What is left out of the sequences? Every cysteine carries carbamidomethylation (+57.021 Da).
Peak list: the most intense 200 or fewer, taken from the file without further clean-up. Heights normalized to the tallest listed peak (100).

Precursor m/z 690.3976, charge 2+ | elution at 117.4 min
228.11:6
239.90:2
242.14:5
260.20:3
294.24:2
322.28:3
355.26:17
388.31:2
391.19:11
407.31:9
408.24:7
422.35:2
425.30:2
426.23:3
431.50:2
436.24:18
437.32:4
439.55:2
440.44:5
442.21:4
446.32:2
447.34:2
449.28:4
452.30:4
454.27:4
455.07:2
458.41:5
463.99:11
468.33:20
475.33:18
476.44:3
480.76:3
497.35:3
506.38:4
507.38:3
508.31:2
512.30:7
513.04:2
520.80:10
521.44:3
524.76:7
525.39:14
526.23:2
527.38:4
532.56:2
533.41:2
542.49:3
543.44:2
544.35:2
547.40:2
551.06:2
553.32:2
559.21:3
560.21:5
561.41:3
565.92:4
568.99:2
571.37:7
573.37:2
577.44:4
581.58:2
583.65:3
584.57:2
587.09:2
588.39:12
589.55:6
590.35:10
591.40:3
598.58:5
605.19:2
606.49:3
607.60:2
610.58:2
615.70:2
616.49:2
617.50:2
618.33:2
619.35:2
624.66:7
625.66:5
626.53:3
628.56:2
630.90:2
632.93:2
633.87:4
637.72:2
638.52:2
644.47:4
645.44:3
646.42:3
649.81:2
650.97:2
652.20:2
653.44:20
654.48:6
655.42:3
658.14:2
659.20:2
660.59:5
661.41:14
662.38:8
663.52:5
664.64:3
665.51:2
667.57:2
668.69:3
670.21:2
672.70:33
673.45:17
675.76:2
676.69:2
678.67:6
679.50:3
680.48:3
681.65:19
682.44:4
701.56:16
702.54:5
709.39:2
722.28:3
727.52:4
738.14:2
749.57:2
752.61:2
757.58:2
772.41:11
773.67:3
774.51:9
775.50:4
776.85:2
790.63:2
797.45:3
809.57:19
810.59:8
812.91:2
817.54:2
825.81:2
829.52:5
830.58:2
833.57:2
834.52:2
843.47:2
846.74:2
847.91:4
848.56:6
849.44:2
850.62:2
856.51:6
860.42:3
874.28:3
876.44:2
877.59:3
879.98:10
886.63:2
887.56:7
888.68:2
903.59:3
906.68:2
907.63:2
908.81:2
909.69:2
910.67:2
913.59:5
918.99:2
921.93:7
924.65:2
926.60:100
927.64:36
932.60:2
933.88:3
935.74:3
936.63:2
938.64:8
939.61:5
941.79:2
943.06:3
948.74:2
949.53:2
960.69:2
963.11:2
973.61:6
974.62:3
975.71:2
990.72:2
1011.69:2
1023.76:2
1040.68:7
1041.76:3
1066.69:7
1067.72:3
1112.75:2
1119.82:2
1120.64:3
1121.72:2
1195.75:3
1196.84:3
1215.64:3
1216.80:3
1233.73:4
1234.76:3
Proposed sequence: EPLNPGALLSQLK
Conf.: firm, 99%
Other contenders: -
Modified residues: none
Monoisotopic mass: 1378.7820 Da
Bond coverage: 9 of 12
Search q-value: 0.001
Protein match: Cell cycle regulator CcrZ (ccrZ, C0SPC1)
Protein's organism: Bacillus subtilis
Measured neutral mass: 1378.781 Da
Peak assignments:
260.20 y2
322.28 b3-18
388.31 y3
426.23 a4
436.24 b4-18
454.27 b4
463.99 y9(2+)
475.33 y4
476.44 y4 iso1
520.80 y10(2+)
571.37 y5-17
588.39 y5
590.35 b6-18
661.41 b7-18
681.65 p-18(2+)
701.56 y6
702.54 y6 iso1
772.41 y7
774.51 b8-18
829.52 y8
830.58 y8 iso1
887.56 b9-18
888.68 b9-18 iso1
926.60 y9
927.64 y9 iso1
1040.68 y10
1041.76 y10 iso1
1120.64 b11
1121.72 b11 iso1

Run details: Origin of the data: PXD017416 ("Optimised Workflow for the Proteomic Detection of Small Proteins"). Organism(s): Bacillus subtilis subsp. subtilis str. 168. Sample details: strain: 168 trp+; material: cells; extract: trypsin digest; method: LTQ Orbitrap Elite, CID. The protease here was trypsin. Fragmentation mode: CID. Fragment masses are of low resolution, good to about 0.5 m/z.